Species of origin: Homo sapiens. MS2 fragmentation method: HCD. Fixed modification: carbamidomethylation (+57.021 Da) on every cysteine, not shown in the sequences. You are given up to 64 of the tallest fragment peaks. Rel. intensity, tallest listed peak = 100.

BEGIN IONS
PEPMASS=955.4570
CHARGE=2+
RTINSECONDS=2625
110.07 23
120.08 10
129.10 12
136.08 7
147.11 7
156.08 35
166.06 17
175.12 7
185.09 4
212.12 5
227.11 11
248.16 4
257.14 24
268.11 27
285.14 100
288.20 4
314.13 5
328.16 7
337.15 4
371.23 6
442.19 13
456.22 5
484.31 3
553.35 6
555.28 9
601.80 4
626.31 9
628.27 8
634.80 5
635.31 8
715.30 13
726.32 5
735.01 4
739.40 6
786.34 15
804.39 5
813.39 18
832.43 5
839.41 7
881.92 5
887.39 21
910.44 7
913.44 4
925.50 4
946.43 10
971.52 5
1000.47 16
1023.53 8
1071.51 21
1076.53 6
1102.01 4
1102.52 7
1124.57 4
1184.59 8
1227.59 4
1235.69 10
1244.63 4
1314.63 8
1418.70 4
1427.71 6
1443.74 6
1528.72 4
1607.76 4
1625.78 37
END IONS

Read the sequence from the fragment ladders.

The neutral mass of the precursor (m/z 955.4570, 2+) is 1908.899 Da.

y fragments, read from the C-terminus, starting with one water and one proton (19.018):
y1 156.08: +137.06 = H
y2 227.11: +71.03 = A
y3 328.16: +101.05 = T
y4 456.22: +128.06 = Q
y6 628.27: +172.05 = a gap that could be D + G
y7 715.30: +87.03 = S
y8 786.34: +71.04 = A
y9 887.39: +101.05 = T
y10 1000.47: +113.08 = L/I
y11 1071.51: +71.04 = A
y12 1184.59: +113.08 = L/I
y? 1528.72: +344.13 = a gap of unknown composition
y? 1625.78: +97.06 = P
Remaining mass between the last y ion and MH+: 284.13 = a gap that could be F + H

b series, read from the N-terminus, beginning at a proton (1.007):
b2 285.14: +284.13 = a gap that could be F + H
b? 726.32: +441.18 = a gap of unknown composition
b? 839.41: +113.09 = L/I
b? 910.44: +71.03 = A
b? 1023.53: +113.09 = L/I
b? 1124.57: +101.04 = T

Together the steps give <gap 284.13>P<gap 344.13>LALTAS<gap 172.05>QTAH, with each open stretch written as its mass. I and L are not distinguished.

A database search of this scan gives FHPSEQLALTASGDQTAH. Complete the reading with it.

FH weighs 284.127, for the gap of 284.13.
SEQ weighs 344.133, for the gap of 344.13.
GD weighs 172.048, for the gap of 172.05.
The peptide's calculated mass is 1908.897 Da.

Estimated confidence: high
Fragment ions: imm H (110.07) | imm F (120.08) | y1 (156.08) | int PS (185.09) | y2 (227.11) | a2 (257.14) | b2 (285.14) | int PSE (314.13) | y3 (328.16) | int PSEQ (442.19) | y4 (456.22) | int PSEQL (555.28) | int PSEQLA (626.31) | y6 (628.27) | y7 (715.30) | b6 (726.32) | y8 (786.34) | y16-H2O^2 (804.39) | y16^2 (813.39) | b7 (839.41) | y17^2 (881.92) | y9 (887.39) | b8 (910.44) | y10 (1000.47) | b9 (1023.53) | y11 (1071.51) | b10 (1124.57) | y12 (1184.59) | y15 (1528.72) | y16-H2O (1607.76) | y16 (1625.78)